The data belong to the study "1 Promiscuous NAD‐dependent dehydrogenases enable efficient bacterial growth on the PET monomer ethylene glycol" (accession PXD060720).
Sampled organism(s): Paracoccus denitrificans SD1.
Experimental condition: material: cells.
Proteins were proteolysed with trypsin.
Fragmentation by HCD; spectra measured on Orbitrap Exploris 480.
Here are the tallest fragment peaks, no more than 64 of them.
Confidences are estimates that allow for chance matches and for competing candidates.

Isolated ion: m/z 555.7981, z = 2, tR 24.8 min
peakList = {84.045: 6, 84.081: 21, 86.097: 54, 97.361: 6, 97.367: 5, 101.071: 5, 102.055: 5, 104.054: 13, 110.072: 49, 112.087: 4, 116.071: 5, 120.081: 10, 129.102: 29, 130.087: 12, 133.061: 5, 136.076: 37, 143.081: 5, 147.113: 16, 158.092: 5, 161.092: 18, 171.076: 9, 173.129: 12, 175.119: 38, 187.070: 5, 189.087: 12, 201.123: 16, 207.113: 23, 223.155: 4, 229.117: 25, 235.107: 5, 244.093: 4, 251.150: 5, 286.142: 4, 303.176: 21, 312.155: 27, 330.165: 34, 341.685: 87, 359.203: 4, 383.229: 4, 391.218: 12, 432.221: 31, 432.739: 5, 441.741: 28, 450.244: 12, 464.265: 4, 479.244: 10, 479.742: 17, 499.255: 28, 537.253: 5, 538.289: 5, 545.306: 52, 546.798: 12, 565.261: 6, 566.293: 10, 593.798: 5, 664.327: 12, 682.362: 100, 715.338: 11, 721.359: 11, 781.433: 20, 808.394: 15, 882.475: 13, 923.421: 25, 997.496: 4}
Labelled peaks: 84.045 -> imm E-H2O, 86.097 -> imm L/I, 102.055 -> imm E, 110.072 -> imm H, 112.087 -> imm R-NH3, 158.092 -> y1-NH3, 175.119 -> y1, 187.070 -> EG internal, 201.123 -> a2, 223.155 -> HI-CO internal, 229.117 -> b2, 251.150 -> HI internal, 303.176 -> y3, 312.155 -> b3-H2O, 330.165 -> b3, 341.685 -> y6(2+), 391.218 -> y7(2+), 432.221 -> y4, 432.739 -> y8-H2O(2+), 441.741 -> y8(2+), 499.255 -> y9(2+), 545.306 -> y5, 546.798 -> precursor-H2O(2+), 566.293 -> b5, 682.362 -> y6, 781.433 -> y7, 882.475 -> y8, 997.496 -> y9
Top hit: LDTVHIEGAR
Probability: 0.99
Modified residues: none; Precursor error: -1.1 ppm; Intensity explained: 63%; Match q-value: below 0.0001; Species: Paracoccus denitrificans; Measured neutral mass: 1109.582 Da; Residues whose order the peaks leave open: G8-A9